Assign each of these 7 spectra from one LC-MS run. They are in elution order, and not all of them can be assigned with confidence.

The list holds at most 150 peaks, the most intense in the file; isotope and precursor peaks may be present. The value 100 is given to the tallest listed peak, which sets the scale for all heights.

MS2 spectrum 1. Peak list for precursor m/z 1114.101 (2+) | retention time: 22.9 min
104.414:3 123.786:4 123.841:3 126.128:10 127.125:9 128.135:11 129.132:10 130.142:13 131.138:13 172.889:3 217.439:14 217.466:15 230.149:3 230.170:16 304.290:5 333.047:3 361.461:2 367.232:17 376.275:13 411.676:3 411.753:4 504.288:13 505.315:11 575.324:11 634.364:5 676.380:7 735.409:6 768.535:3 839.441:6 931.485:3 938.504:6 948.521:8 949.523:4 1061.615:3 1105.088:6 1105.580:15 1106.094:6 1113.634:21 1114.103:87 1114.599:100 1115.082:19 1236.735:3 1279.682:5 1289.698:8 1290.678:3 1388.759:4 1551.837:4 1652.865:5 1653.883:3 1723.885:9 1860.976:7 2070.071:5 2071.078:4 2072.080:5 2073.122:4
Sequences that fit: {"[TMT6plex]-HHATYVNNLNVTEEK[TMT6plex]": 0.99}
Chemical formula: C92[13C]8H157N25[15N]2O30 | Backbone bonds with an ion: 12 of 14
Peak annotations: 126.13 -> tag reporter | 127.13 -> tag reporter | 128.14 -> tag reporter | 129.13 -> tag reporter | 130.14 -> tag reporter | 131.14 -> tag reporter | 230.17 -> whole tag | 367.23 -> b1 | 376.28 -> y1 | 504.29 -> b2 | 505.32 -> y2 | 575.32 -> b3 | 634.36 -> y3 | 676.38 -> b4 | 735.41 -> y4 | 839.44 -> b5 | 931.49 -> y6-NH3 | 938.50 -> b6 | 948.52 -> y6 | 949.52 -> y6 iso1 | 1061.62 -> y7 | 1105.09 -> p-H2O++ | 1105.58 -> p-NH3++ | 1114.10 -> p++ | 1114.60 -> p++ iso1 | 1279.68 -> b9 | 1289.70 -> y9 | 1388.76 -> y10 | 1551.84 -> y11 | 1652.87 -> y12 | 1723.89 -> y13 | 1860.98 -> y14

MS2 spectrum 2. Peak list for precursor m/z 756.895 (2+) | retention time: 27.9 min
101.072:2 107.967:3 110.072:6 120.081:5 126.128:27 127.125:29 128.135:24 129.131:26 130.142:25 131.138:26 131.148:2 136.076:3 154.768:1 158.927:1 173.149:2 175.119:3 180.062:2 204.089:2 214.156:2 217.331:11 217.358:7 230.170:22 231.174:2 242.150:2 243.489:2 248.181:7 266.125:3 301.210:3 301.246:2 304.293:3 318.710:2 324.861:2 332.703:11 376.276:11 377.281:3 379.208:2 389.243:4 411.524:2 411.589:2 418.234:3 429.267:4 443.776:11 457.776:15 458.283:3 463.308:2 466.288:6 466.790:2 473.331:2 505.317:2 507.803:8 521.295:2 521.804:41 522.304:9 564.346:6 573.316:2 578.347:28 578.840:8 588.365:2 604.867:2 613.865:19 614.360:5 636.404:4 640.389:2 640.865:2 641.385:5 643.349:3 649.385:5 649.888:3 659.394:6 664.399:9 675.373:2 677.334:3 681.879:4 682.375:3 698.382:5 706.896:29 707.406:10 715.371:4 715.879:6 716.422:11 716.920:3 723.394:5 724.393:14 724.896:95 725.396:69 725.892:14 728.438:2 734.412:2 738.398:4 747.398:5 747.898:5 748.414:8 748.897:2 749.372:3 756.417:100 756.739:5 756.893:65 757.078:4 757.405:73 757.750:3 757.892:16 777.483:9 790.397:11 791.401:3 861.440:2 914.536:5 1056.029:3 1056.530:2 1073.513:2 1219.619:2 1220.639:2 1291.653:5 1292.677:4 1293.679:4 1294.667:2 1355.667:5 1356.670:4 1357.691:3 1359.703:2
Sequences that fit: {"[TMT6plex]-GMGSLDAM[Oxidation]EK[TMT6plex]": 0.90}
Chemical formula: C57[13C]8H111N13[15N]2O21S2 | Backbone bonds with an ion: 6 of 9
Peak annotations: 126.13 -> tag reporter | 127.13 -> tag reporter | 128.14 -> tag reporter | 129.13 -> tag reporter | 130.14 -> tag reporter | 131.14 -> tag reporter | 131.15 -> tag reporter | 230.17 -> whole tag | 231.17 -> whole tag iso1 | 376.28 -> y1 | 377.28 -> y1 iso1 | 418.23 -> b2 | 505.32 -> y2 | 659.39 -> y4-CH4SO | 675.37 -> b5 | 723.39 -> y4 | 724.90 -> p-CH4SO++ | 725.40 -> p-CH4SO++ iso1 | 725.89 -> p-CH4SO++ iso2 | 756.89 -> p++ | 790.40 -> b6 | 791.40 -> b6 iso1 | 861.44 -> b7 | 1073.51 -> b9-CH4SO

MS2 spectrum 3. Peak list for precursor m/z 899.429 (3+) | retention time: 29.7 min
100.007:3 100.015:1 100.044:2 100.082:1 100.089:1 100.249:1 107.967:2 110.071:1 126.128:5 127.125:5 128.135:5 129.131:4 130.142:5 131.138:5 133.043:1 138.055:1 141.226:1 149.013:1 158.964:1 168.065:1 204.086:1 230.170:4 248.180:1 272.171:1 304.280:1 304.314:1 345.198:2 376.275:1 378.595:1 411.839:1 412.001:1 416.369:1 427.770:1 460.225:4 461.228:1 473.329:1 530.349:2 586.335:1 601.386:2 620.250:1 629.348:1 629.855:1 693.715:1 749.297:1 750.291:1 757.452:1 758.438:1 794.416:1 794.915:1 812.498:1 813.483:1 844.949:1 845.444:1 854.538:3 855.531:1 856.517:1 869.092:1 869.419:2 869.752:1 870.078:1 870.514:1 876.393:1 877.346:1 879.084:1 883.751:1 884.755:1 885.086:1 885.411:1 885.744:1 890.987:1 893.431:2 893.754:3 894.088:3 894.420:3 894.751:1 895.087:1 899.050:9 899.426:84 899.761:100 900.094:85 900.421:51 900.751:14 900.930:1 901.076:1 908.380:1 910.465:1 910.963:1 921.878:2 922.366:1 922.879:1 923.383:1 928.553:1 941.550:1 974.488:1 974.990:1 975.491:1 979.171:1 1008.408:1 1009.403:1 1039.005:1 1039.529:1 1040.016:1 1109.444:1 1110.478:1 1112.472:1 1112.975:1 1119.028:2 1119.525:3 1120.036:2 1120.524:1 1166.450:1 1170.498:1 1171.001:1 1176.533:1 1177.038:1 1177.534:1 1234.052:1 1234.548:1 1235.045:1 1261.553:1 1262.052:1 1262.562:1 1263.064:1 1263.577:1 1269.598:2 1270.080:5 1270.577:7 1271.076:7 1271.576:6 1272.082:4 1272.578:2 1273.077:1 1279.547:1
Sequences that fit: {"[TMT6plex]-DDC[Carbamidomethyl]EQMTGLC[Carbamidomethyl]SC[Carbamidomethyl]RPGVAGPK[TMT6plex]": 0.99}
Chemical formula: C103[13C]8H184N30[15N]2O37S4 | Backbone bonds with an ion: 15 of 19
Peak annotations: 126.13 -> tag reporter | 127.13 -> tag reporter | 128.14 -> tag reporter | 129.13 -> tag reporter | 130.14 -> tag reporter | 131.14 -> tag reporter | 133.04 -> C(cam) immonium | 230.17 -> whole tag | 345.20 -> b1 | 376.28 -> y1 | 427.77 -> y7++ | 460.23 -> b2 | 461.23 -> b2 iso1 | 473.33 -> y2 | 530.35 -> y3 | 601.39 -> y4 | 620.25 -> b3 | 629.35 -> y10++ | 629.86 -> y10++ iso1 | 749.30 -> b4 | 794.42 -> y13++ | 794.92 -> y13++ iso1 | 844.95 -> y14++ | 845.44 -> y14++ iso1 | 854.54 -> y7 | 877.35 -> b5 | 893.43 -> p-H2O+++ | 893.75 -> p-NH3+++ | 894.09 -> p-NH3+++ iso1 | 894.42 -> p-NH3+++ iso2 | 894.75 -> p-NH3+++ iso3 | 899.43 -> p+++ | 899.76 -> p+++ iso1 | 900.09 -> p+++ iso2 | 900.42 -> p+++ iso3 | 910.47 -> y15++ | 910.96 -> y15++ iso1 | 921.88 -> b13++ | 974.49 -> y16++ | 974.99 -> y16++ iso1 | 975.49 -> y16++ iso2 | 1008.41 -> b6 | 1009.40 -> b6 iso1 | 1039.01 -> y17++ | 1109.44 -> b7 | 1112.47 -> b18++ | 1112.98 -> b18++ iso1 | 1119.03 -> y18++ | 1119.53 -> y18++ iso1 | 1120.04 -> y18++ iso2 | 1166.45 -> b8 | 1176.53 -> y19++ | 1177.04 -> y19++ iso1 | 1177.53 -> y19++ iso2 | 1261.55 -> b9-H2O | 1262.56 -> b9-H2O iso1 | 1279.55 -> b9

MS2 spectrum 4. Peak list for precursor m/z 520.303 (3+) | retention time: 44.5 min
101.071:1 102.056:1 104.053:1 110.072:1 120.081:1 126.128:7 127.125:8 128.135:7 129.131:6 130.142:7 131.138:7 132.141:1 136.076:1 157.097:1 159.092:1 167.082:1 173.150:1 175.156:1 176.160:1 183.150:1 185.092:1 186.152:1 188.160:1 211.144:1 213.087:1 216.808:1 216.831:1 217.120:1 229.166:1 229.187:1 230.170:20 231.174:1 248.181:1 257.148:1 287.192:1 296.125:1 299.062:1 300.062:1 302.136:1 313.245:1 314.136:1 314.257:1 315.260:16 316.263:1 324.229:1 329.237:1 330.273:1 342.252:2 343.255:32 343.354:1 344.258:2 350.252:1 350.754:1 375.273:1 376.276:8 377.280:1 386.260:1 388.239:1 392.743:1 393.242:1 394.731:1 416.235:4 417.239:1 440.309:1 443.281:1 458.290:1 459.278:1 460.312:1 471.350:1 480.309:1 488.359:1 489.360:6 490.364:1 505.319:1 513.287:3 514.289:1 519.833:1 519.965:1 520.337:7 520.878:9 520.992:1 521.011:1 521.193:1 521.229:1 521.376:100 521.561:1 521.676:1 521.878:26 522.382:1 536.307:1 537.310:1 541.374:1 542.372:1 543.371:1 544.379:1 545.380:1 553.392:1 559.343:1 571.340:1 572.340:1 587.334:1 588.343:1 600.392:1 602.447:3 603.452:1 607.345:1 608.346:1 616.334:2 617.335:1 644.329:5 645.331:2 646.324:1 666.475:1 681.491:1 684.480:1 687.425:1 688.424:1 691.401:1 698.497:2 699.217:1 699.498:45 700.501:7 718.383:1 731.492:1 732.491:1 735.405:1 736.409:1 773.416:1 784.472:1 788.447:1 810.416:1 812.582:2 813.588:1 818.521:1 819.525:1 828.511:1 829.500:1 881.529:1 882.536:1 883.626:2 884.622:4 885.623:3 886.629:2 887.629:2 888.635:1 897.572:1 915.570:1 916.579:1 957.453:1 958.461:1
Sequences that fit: {"[TMT6plex]-GEPMPSELK[TMT6plex]L": 0.90}
Chemical formula: C64[13C]8H121N13[15N]2O20S | Backbone bonds with an ion: 8 of 9
Peak annotations: 102.06 -> E immonium | 104.05 -> M immonium | 126.13 -> tag reporter | 127.13 -> tag reporter | 128.14 -> tag reporter | 129.13 -> tag reporter | 130.14 -> tag reporter | 131.14 -> tag reporter | 132.14 -> tag reporter iso1 | 230.17 -> whole tag | 231.17 -> whole tag iso1 | 287.19 -> b1 | 388.24 -> a2 | 416.24 -> b2 | 417.24 -> b2 iso1 | 458.29 -> y6++ | 471.35 -> y2-H2O | 489.36 -> y2 | 490.36 -> y2 iso1 | 513.29 -> b3 | 514.29 -> b3 iso1 | 602.45 -> y3 | 603.45 -> y3 iso1 | 616.33 -> a4 | 617.34 -> a4 iso1 | 644.33 -> b4 | 645.33 -> b4 iso1 | 731.49 -> y4 | 732.49 -> y4 iso1 | 818.52 -> y5 | 819.53 -> y5 iso1 | 915.57 -> y6 | 916.58 -> y6 iso1 | 957.45 -> b7 | 958.46 -> b7 iso1

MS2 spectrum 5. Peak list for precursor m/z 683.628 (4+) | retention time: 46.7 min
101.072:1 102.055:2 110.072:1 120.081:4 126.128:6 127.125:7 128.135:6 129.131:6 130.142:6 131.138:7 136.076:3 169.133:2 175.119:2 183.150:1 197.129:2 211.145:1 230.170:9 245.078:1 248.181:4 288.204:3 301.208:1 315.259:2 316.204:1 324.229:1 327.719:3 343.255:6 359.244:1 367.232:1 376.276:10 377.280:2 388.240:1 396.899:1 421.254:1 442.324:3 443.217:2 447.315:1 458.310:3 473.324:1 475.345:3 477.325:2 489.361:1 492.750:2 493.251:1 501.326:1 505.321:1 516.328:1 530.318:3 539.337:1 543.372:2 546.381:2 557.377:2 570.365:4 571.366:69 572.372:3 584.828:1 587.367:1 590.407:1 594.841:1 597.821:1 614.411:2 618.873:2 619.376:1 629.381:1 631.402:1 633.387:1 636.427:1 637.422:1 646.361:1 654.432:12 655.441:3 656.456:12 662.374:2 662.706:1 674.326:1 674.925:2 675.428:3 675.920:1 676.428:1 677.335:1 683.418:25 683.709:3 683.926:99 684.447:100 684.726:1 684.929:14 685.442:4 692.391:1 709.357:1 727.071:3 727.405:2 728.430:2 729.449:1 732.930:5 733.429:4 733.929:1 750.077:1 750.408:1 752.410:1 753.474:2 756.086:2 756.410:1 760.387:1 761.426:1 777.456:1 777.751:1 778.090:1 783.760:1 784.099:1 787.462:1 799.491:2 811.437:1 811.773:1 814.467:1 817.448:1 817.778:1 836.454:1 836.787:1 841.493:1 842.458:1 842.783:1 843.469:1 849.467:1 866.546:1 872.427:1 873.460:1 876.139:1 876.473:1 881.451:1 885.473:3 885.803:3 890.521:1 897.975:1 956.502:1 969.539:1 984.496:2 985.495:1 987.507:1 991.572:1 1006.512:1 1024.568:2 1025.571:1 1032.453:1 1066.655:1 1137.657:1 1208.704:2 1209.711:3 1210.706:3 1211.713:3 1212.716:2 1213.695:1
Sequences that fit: {"[TMT6plex]-K[TMT6plex]FYPLEIDYGQDEEAVK[TMT6plex]": 0.85, "another sequence or form": 0.15}
Chemical formula: C118[13C]12H198N23[15N]3O37 | Backbone bonds with an ion: 7 of 16
Peak annotations: 101.07 -> Q immonium | 102.06 -> E immonium | 120.08 -> F immonium | 126.13 -> tag reporter | 127.13 -> tag reporter | 128.14 -> tag reporter | 129.13 -> tag reporter | 130.14 -> tag reporter | 131.14 -> tag reporter | 136.08 -> Y immonium | 230.17 -> whole tag | 359.24 -> y1-NH3 | 376.28 -> y1 | 377.28 -> y1 iso1 | 475.35 -> y2 | 546.38 -> y3 | 618.87 -> b6++ | 619.38 -> b6++ iso1 | 675.43 -> y4 | 676.43 -> y4 iso1 | 732.93 -> b8++ | 733.43 -> b8++ iso1 | 733.93 -> b8++ iso2 | 814.47 -> b9++

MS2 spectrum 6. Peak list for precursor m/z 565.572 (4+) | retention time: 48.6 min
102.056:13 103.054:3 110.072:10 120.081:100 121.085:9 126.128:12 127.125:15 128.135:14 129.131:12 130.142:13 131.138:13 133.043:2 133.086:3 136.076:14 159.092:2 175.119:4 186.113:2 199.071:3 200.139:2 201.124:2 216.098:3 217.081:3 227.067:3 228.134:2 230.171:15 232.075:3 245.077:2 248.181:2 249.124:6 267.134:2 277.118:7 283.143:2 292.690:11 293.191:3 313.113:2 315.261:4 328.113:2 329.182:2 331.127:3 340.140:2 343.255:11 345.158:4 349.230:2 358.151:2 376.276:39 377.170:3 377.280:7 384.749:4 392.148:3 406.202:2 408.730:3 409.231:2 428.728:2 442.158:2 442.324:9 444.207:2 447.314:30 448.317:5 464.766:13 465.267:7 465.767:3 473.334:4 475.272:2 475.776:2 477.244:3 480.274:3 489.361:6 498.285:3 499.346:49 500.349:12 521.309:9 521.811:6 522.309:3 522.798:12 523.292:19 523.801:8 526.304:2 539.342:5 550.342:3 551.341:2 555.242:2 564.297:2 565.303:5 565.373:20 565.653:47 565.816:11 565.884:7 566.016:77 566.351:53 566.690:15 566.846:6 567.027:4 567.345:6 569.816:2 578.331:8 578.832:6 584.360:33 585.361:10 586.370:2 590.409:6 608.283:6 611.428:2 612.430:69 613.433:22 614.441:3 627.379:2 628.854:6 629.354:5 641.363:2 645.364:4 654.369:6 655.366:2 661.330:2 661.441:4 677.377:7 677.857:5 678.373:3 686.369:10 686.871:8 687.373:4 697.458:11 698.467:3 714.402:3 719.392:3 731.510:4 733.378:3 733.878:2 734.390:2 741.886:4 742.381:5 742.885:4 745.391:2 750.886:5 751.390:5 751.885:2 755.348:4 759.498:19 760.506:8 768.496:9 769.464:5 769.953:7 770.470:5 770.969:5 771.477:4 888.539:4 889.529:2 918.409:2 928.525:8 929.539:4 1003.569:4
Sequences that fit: {"[TMT6plex]-ILDSVGIEAEDERLNK[TMT6plex]": 0.40, "another sequence or form": 0.60}
Peak annotations: 102.06 -> E immonium | 126.13 -> tag reporter | 127.13 -> tag reporter | 128.14 -> tag reporter | 129.13 -> tag reporter | 130.14 -> tag reporter | 131.14 -> tag reporter | 230.17 -> whole tag | 315.26 -> a1 | 343.26 -> b1 | 376.28 -> y1 | 377.28 -> y1 iso1 | 759.50 -> y4 | 760.51 -> y4 iso1 | 888.54 -> y5 | 1003.57 -> y6

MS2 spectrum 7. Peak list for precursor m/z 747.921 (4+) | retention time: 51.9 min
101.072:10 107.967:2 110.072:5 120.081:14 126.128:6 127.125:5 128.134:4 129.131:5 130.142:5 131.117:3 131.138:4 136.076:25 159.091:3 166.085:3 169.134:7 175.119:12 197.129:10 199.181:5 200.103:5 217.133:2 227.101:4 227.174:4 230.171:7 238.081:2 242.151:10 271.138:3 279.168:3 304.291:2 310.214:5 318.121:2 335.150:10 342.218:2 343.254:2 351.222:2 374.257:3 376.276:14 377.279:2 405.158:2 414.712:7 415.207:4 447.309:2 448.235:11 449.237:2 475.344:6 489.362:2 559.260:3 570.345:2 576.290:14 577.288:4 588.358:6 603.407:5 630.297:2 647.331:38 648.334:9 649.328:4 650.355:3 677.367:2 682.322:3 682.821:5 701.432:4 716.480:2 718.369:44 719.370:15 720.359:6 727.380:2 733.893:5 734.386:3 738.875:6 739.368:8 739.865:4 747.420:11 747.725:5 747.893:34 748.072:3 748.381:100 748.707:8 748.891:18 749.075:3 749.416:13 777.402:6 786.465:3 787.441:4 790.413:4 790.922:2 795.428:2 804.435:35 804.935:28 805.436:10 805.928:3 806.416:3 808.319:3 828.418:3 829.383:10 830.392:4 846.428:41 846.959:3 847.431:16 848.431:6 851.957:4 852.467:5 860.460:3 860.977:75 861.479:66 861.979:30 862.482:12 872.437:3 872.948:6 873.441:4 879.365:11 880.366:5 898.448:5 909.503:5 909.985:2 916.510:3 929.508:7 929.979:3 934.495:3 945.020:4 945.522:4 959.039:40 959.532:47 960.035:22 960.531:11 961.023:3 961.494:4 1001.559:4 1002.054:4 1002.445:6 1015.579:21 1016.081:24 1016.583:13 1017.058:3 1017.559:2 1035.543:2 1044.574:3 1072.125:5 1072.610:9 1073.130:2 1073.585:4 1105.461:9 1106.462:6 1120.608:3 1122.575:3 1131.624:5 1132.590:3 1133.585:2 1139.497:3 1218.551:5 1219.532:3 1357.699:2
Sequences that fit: {"[TMT6plex]-IASSLQSQSPEHLLPVLIQAAQLC[Carbamidomethyl]R": 0.99}
Chemical formula: C128[13C]4H223N36[15N]O39S | Backbone bonds with an ion: 15 of 24
Peak annotations: 101.07 -> Q immonium | 110.07 -> H immonium | 126.13 -> tag reporter | 127.13 -> tag reporter | 128.13 -> tag reporter | 129.13 -> tag reporter | 130.14 -> tag reporter | 131.14 -> tag reporter | 169.13 -> int PV-CO | 175.12 -> y1 | 197.13 -> int PV | 199.18 -> int LL-CO | 200.10 -> int QA | 227.10 -> int PE | 227.17 -> int LL | 230.17 -> whole tag | 242.15 -> int LQ | 271.14 -> int QAA | 310.21 -> int LPV | 318.12 -> y2-NH3 | 335.15 -> y2 | 343.25 -> b1 | 415.21 -> y7-NH3++ | 448.24 -> y3 | 449.24 -> y3 iso1 | 559.26 -> y4-NH3 | 570.35 -> b4-H2O | 576.29 -> y4 | 577.29 -> y4 iso1 | 588.36 -> b4 | 630.30 -> y5-NH3 | 647.33 -> y5 | 648.33 -> y5 iso1 | 718.37 -> y6 | 719.37 -> y6 iso1 | 795.43 -> b13-H2O++ | 804.44 -> b13++ | 804.94 -> b13++ iso1 | 805.44 -> b13++ iso2 | 846.43 -> y7 | 847.43 -> y7 iso1 | 848.43 -> y7 iso2 | 852.47 -> b14-NH3++ | 860.98 -> b14++ | 861.48 -> b14++ iso1 | 861.98 -> b14++ iso2 | 862.48 -> b14++ iso3 | 909.50 -> b15++ | 959.04 -> b16++ | 1015.58 -> b17++ | 1016.08 -> b17++ iso1 | 1016.58 -> b17++ iso2 | 1072.13 -> b18++ | 1131.62 -> b9

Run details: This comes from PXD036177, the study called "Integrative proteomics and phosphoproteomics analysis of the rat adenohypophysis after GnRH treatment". The sample under study is from Rattus norvegicus. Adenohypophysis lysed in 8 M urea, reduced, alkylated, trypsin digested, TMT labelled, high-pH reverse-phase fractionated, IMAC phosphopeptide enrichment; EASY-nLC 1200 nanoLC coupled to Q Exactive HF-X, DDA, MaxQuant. Recorded for this sample: material: adenohypophysis; multiplexed conditions: negative control and GnRH (gonadorelin) treated. Proteins were cut into peptides with trypsin. The experiment used HCD for fragmentation.